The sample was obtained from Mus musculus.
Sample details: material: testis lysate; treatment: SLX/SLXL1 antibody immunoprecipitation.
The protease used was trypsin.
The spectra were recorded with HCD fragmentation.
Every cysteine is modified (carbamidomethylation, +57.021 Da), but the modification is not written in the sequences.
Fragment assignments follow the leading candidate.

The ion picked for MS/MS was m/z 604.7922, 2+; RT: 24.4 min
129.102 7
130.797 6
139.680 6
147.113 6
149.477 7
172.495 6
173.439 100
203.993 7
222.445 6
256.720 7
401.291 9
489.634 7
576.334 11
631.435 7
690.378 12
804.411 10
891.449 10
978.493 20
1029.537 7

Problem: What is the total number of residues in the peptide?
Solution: It has 11 residues.

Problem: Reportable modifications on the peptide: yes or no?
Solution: None.

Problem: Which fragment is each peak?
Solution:
129.102 y1-H2O
147.113 y1
576.334 y5
690.378 y6
804.411 y7
891.449 y8
978.493 y9

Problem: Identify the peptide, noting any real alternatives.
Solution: ETSSNNSQTLK, probability 0.99

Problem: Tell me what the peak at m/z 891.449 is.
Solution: The identity of the m/z 891.449 peak is y8: the last 8 residues (SNNSQTLK), charge 1+.

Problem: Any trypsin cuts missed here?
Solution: Zero missed sites.

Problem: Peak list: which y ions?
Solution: y1, y5, y6, y7, y8 and y9.

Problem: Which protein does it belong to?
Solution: Intraflagellar transport protein 122 homolog (Ift122, Q6NWV3), residues 1067 to 1077.